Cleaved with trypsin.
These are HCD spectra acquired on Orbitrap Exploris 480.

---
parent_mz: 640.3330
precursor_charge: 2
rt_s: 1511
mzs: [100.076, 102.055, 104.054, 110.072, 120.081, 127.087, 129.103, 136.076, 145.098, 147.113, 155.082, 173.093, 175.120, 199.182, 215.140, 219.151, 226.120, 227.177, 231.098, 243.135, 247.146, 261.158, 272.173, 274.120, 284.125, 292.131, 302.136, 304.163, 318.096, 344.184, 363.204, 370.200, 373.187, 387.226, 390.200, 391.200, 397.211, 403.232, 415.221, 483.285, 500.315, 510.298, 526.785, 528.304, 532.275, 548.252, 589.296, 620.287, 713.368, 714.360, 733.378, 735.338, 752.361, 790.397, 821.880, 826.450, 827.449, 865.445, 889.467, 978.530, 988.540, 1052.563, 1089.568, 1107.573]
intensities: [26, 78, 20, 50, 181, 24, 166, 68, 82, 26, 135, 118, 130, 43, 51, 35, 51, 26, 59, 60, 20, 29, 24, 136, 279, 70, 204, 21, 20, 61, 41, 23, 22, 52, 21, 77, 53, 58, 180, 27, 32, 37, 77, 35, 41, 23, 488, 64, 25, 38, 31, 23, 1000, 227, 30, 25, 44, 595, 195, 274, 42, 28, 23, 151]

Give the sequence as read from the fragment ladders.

The precursor is at m/z 640.3330, its charge is 2+, and its neutral mass is 1278.651 Da.

In the y series, reading runs from the C-terminus and begins at water plus a proton (19.018):
y1 175.120: +156.102 = R
y2 304.163: +129.043 = E
y3 403.232: +99.069 = V
y4 532.275: +129.043 = E
y5 589.296: +57.021 = G
y6 752.361: +163.065 = Y
y7 865.445: +113.084 = L/I
y8 978.530: +113.085 = L/I
y9 1107.573: +129.043 = E
Last y ion to MH+: 172.09 = a gap (could be A + T, in either order)

From the N-terminus, the b series, with one proton (1.007) as its origin:
b2 173.093: +172.086 = a gap (could be A + T, in either order)
b3 302.136: +129.043 = E
b4 415.221: +113.085 = L/I
b5 528.304: +113.083 = L/I

The steps fix [172.086 Da]ELLYGEVER, where a mass stands for residues that they leave open. Leu and Ile weigh the same, so both are written L.

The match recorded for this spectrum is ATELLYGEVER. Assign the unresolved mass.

AT accounts for the 172.086 gap (calc. 172.085).
The peptide's calculated mass is 1278.646 Da.

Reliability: 0.99
Peaks accounted for:
102.055	imm. E
136.076	imm. Y
145.098	a2
155.082	b2-18
173.093	b2
175.120	y1
199.182	internal LL-28
215.140	internal EL-28
227.177	internal LL
231.098	internal TE
243.135	internal EL
284.125	b3-18
302.136	b3
304.163	y2
344.184	internal TEL
387.226	a4
397.211	b4-18
403.232	y3
415.221	b4
510.298	b5-18
528.304	b5
532.275	y4
589.296	y5
735.338	y6-17
752.361	y6
865.445	y7
978.530	y8
1089.568	y9-18
1107.573	y9